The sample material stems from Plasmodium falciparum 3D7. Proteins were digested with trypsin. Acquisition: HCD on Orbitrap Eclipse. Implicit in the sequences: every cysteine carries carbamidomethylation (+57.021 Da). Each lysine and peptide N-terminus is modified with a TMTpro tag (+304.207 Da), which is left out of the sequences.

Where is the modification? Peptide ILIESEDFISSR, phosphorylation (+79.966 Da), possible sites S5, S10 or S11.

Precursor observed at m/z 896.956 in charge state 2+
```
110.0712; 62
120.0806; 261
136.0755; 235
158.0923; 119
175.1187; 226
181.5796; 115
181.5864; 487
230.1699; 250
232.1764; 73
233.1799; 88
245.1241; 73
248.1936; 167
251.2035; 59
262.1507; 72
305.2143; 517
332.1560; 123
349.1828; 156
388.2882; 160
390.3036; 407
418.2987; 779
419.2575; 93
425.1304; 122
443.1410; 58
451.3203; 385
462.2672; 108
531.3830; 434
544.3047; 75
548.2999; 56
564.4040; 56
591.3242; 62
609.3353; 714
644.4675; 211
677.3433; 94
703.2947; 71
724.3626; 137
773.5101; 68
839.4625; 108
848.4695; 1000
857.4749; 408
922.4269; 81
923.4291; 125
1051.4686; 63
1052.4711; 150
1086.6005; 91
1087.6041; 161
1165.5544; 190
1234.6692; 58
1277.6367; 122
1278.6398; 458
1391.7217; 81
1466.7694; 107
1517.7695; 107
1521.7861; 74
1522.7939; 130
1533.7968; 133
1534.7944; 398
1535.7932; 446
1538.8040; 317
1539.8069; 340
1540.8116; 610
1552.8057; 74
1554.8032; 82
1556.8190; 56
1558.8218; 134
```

The modified site is S5, giving ILIES[+79.9663]EDFISSR. Take y3 at 349.1828, y5 at 609.3353 and y6 at 724.3626: this evidence fits S5 and not S10. ion(s): y3 at 349.1828, y5 at 609.3353 and y6 at 724.3626 | fits: S5 | does not fit: S11.

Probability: 99%
Fragment annotation: 175.1187 (y1) | 262.1507 (y2) | 349.1828 (y3) | 462.2672 (y4) | 609.3353 (y5) | 724.3626 (y6) | 418.2987 (b1) | 531.3830 (b2) | 644.4675 (b3) | 773.5101 (b4) | 158.0923 (y1-NH3) | 245.1241 (y2-NH3) | 332.1560 (y3-NH3) | 591.3242 (y5-H2O) | 922.4269 (y8-H3PO4) | 1051.4686 (y9-H3PO4) | 1277.6367 (y11-H3PO4) | 1086.6005 (b7-H3PO4) | 390.3036 (a1) | 120.0806 (Imm-F) | 305.2143 (intact tag)